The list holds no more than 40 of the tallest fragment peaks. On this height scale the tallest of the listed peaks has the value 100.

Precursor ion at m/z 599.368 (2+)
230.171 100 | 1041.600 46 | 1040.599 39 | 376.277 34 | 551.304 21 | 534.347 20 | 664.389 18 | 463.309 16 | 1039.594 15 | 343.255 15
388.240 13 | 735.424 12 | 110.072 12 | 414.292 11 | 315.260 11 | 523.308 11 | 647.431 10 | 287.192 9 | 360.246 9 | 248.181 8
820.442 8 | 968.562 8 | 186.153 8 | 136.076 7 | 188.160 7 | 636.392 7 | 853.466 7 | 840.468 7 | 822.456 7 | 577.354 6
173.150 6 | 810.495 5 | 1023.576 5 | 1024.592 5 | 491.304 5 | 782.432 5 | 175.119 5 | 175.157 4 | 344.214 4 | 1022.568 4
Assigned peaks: Imm-Y at 136.08, intact tag at 230.17, b1 at 287.19, a2 at 360.25, y1 at 376.28, b2 at 388.24, y2 at 463.31, a3 at 523.31, y3 at 534.35, b3 at 551.30, a4 at 636.39, y4 at 647.43, b4 at 664.39, b5 at 735.42, y5 at 810.50, b6 at 822.46
Proposed sequence: (+229.16)-GTYLASK(+229.16)
Probability: 0.99
Elemental formula: C49[13C]8H94N10[15N]2O15
Monoisotopic mass: 1196.7171 Da
Bonds covered: 6 of 6
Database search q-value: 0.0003
Species: Homo sapiens
Observed mass: 1196.721 Da
Order not shown by the fragments: none

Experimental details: The biological source of the sample is Homo sapiens. Synovial tissue lysed in SDT buffer (SDS, Tris, DTT), trypsin digestion, TMT labelling, high pH reversed-phase fractionation into fractions, LC-MS/MS on Q Exactive. Sample details: run type: fraction series; material: synovial tissue; mixed groups: rheumatoid arthritis pools and osteoarthritis pools; extract: high pH reversed-phase peptide fraction. Protein digestion was performed with trypsin. The instrument was Q Exactive, and the fragmentation method was HCD.